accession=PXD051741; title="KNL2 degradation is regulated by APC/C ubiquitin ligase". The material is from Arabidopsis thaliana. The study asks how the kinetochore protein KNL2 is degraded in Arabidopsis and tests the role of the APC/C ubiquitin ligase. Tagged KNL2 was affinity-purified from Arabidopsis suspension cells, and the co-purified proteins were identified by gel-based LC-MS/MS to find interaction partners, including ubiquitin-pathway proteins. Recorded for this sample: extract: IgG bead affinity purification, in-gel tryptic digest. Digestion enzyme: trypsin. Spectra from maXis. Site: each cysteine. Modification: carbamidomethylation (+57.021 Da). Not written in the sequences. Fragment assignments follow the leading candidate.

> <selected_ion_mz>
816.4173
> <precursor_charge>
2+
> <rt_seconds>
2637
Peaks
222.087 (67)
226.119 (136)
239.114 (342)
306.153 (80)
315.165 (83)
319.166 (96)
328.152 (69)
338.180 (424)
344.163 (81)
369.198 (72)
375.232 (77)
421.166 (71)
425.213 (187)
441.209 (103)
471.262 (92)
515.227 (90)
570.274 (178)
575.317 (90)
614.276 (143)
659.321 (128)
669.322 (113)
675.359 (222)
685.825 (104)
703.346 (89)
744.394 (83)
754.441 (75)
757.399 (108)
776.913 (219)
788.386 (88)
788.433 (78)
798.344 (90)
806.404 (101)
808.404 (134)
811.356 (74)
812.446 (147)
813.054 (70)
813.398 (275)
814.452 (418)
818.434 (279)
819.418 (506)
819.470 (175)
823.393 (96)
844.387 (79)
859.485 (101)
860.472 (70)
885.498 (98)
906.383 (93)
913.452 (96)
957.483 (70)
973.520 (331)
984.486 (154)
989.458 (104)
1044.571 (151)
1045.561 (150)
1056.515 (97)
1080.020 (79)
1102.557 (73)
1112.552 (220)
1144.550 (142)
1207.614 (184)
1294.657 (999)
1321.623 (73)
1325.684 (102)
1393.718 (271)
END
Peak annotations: 375.232 [y3] | 675.359 [y5] | 788.433 [y6] | 859.485 [y7] | 973.520 [y8] | 1044.571 [y9] | 1207.614 [y10] | 1294.657 [y11] | 1393.718 [y12] | 239.114 [b2] | 338.180 [b3] | 425.213 [b4] | 659.321 [b6] | 844.387 [b8] | 957.483 [b9] | 570.274 [b5-H2O]
Sequence: THVSYANALNWISR - 0.99
PTMs: none | Chemical formula: C73H110N22O21 | Calculated mass: 1630.8216 Da | Precursor error: -0.9 ppm | From protein: DNA replication licensing factor MCM7 (MCM7, P43299) | Protein positions: 670-683 | Organism: Arabidopsis thaliana | Precursor neutral mass: 1630.820 Da | Order taken from the database: T1-H2, N10-W11, I12-R14